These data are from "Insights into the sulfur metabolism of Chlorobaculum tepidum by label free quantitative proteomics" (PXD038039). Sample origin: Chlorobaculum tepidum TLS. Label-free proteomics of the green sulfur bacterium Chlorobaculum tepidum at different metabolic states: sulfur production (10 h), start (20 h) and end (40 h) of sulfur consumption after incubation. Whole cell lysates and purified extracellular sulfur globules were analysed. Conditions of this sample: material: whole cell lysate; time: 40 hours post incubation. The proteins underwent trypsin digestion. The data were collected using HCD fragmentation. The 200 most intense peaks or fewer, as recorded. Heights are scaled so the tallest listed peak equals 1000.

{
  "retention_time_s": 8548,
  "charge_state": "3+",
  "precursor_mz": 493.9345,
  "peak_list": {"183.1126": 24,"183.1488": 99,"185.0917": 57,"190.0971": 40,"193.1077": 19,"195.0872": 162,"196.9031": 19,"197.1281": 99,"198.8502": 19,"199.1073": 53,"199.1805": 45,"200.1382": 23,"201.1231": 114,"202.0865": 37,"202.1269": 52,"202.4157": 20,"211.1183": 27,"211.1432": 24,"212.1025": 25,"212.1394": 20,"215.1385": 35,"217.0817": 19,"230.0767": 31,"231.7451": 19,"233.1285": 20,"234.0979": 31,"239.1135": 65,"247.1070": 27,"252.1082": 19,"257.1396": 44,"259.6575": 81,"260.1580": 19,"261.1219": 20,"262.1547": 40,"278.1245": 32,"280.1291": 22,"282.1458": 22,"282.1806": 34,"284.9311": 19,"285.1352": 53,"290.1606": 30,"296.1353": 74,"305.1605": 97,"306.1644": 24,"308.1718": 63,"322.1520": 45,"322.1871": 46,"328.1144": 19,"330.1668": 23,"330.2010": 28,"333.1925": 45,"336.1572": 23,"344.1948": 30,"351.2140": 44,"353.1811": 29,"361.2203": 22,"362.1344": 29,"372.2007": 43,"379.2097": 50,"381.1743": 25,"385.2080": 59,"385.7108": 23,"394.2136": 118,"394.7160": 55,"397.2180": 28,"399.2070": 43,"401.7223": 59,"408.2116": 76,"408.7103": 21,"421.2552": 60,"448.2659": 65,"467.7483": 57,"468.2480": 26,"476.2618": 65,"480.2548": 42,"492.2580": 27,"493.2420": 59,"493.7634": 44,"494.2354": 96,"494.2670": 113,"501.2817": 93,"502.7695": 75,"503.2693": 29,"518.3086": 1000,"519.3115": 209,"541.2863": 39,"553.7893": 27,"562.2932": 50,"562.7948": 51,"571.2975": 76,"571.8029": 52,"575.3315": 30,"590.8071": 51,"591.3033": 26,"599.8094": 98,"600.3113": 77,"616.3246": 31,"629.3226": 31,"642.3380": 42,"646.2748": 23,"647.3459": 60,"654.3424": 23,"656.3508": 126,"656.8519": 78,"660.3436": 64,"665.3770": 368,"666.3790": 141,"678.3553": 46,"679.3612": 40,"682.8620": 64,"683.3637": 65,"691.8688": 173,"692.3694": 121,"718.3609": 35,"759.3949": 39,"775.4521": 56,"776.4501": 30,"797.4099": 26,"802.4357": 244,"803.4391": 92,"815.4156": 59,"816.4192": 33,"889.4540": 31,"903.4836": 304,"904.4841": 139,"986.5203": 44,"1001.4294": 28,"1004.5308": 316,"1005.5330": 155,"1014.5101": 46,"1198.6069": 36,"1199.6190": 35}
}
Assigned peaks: 322.1871 [y2+] | 421.2552 [y3+] | 518.3086 [y4+] | 259.6575 [y4++] | 665.3770 [y5+] | 333.1925 [y5++] | 802.4357 [y6+] | 401.7223 [y6++] | 903.4836 [y7+] | 1004.5308 [y8+] | 502.7695 [y8++] | 571.2975 [y9++] | 1198.6069 [y10+] | 599.8094 [y10++] | 656.3508 [y11++] | 691.8688 [y12++] | 282.1806 [b3+] | 476.2618 [b5+] | 678.3553 [b7+] | 815.4156 [b8+] | 408.2116 [b8++] | 305.1605 [y2-NH3+] | 501.2817 [y4-NH3+] | 986.5203 [y8-H2O+] | 562.2932 [y9-H2O++] | 590.8071 [y10-H2O++] | 647.3459 [y11-H2O++] | 682.8620 [y12-H2O++] | 660.3436 [b7-H2O+] | 797.4099 [b8-H2O+] | 399.2070 [b8-H2O++] | 448.2659 [a5+] | 195.0872 [int. GH] | 197.1281 [int. PV] | 211.1183 [int. HT-CO] | 239.1135 [int. HT] | 257.1396 [int. HF-CO] | 278.1245 [int. GHT-H2O] | 285.1352 [int. HF] | 296.1353 [int. GHT] | 308.1718 [int. LGH] | 344.1948 [int. FPV] | 379.2097 [int. ALGH] | 260.1580 [y4++ isotope] | 306.1644 [y2-NH3+ isotope] | 408.7103 [b8++ isotope] | 503.2693 [y8++ isotope] | 519.3115 [y4+ isotope] | 562.7948 [y9-H2O++ isotope] | 571.8029 [y9++ isotope] | 591.3033 [y10-H2O++ isotope] | 600.3113 [y10++ isotope] | 656.8519 [y11++ isotope] | 666.3790 [y5+ isotope] | 679.3612 [b7+ isotope] | 683.3637 [y12-H2O++ isotope] | 692.3694 [y12++ isotope] | 803.4391 [y6+ isotope] | 816.4192 [b8+ isotope] | 904.4841 [y7+ isotope] | 1005.5330 [y8+ isotope] | 1199.6190 [y10+ isotope]
Putative peptide: PALGHTTHFPVFR
Confidence: very strong
Close rivals: none found
PTMs: none; Formula: C70H102N20O16; Calculated monoisotopic mass: 1478.7783 Da; Mass error: +2.3 ppm; Share of listed intensity explained: 70%; Cleavages seen: 11 of 12; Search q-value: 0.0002; Source protein: L-cysteine S-thiosulfotransferase subunit SoxA (soxA, Q8KDM7); Position in protein: 219-231; Species: Chlorobaculum tepidum